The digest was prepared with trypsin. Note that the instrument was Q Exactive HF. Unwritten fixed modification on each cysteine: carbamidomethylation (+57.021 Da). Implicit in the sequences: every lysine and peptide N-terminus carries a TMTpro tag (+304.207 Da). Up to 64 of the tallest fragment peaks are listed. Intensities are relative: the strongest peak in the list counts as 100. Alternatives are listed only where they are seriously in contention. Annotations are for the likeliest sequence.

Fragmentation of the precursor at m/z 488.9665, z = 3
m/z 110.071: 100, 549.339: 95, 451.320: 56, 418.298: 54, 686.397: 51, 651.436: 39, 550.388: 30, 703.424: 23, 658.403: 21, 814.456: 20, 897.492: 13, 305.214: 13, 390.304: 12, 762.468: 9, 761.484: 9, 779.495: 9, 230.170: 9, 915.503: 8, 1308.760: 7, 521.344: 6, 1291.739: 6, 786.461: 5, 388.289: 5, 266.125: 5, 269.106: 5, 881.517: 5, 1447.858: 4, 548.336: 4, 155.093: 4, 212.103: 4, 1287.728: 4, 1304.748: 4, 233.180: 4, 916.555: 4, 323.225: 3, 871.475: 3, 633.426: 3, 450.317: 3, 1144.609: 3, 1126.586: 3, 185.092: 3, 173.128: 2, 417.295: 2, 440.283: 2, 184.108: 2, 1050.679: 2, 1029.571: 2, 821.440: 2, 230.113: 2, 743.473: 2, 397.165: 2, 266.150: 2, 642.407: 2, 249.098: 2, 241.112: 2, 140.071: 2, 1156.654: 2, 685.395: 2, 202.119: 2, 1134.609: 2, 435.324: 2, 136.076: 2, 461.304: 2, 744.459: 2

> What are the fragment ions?
110.071: imm H
202.119: int. QT-CO
212.103: int. QT-H2O
230.113: int. QT
241.112: int. MH-CO
266.125: int. HQ
269.106: int. MH
305.214: intact tag
390.304: a1+
397.165: int. MHQ
418.298: b1+
451.320: y1+
521.344: a2+
549.339: b2+
550.388: y2+
633.426: y3-H2O+
651.436: y3+
658.403: a3+
686.397: b3+
761.484: y4-H2O+
762.468: y4-NH3+
779.495: y4+
786.461: a4+
814.456: b4+
897.492: b5-H2O+
915.503: b5+
916.555: y5+

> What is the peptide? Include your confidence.
#1 IMHQTVK 0.99

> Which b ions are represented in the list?
b1, b2, b3, b4 and b5.